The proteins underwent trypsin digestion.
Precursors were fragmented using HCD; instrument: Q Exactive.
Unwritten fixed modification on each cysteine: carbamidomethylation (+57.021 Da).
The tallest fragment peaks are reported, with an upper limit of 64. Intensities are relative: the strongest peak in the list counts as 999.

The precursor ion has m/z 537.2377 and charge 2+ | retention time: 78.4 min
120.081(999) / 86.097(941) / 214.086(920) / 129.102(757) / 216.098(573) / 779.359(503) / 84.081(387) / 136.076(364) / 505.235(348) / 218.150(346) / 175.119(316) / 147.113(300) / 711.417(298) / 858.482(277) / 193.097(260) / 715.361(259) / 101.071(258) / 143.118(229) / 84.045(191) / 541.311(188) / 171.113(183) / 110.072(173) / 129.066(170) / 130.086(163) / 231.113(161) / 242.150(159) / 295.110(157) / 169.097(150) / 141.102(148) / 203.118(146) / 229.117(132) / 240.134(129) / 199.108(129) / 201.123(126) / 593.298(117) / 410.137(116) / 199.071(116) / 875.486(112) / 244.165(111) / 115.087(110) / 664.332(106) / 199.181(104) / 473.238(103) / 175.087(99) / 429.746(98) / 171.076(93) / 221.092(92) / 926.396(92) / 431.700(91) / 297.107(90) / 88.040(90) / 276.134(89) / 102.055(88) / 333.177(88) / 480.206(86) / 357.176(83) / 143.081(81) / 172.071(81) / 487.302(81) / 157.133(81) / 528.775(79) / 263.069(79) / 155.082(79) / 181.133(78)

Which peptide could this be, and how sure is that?
FM(+15.99)DALM(+15.99)DAK
Reliability: very strong

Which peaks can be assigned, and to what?
147.11 -> y1, 218.15 -> y2, 333.18 -> y3, 593.30 -> y5, 664.33 -> y6, 779.36 -> y7, 926.40 -> y8, 295.11 -> b2, 410.14 -> b3, 129.10 -> y1-H2O, 130.09 -> y1-NH3, 201.12 -> y2-NH3, 715.36 -> y7-CH4SO, 231.11 -> b2-CH4SO, 505.24 -> prec-CH4SO^2, 84.08 -> imm(K-NH3), 86.10 -> imm(L/I), 88.04 -> imm(D), 120.08 -> imm(F)

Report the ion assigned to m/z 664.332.
m/z 664.332, ion y6, the last 6 residues (ALMDAK), charge 1+.